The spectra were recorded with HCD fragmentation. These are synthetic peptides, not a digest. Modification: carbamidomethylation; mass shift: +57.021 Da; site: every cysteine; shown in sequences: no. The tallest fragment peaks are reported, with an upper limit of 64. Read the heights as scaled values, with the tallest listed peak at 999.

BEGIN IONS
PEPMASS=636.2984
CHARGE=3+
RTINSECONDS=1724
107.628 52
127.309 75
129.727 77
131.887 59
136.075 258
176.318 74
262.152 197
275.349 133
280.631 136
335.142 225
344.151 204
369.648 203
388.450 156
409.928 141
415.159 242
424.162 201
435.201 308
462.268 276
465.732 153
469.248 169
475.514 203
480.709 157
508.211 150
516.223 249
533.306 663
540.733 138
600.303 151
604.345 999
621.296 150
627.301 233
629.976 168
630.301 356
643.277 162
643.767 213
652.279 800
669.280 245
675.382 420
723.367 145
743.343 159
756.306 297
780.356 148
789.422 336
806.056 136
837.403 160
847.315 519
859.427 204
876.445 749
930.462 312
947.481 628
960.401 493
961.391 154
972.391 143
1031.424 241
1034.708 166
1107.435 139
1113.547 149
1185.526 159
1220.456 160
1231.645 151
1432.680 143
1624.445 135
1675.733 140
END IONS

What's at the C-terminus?
Arginine, R.

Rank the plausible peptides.
HNGNYTCIASNAAATVSR (0.99)

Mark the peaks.
136.075	Y immonium
262.152	y2
335.142	b6-H2O²⁺
344.151	b6²⁺
415.159	b7-H2O²⁺
424.162	b7²⁺
462.268	y4
465.732	y10-NH3²⁺
480.709	b8²⁺
516.223	b9²⁺
533.306	y5
604.345	y6
630.301	prec-H2O³⁺
643.277	b12-H2O²⁺
643.767	b12-NH3²⁺
652.279	b12²⁺
669.280	b6-H2O
675.382	y7
789.422	y8
847.315	b7
859.427	y9-NH3
876.445	y9
930.462	y10-NH3
947.481	y10
960.401	b8
1031.424	b9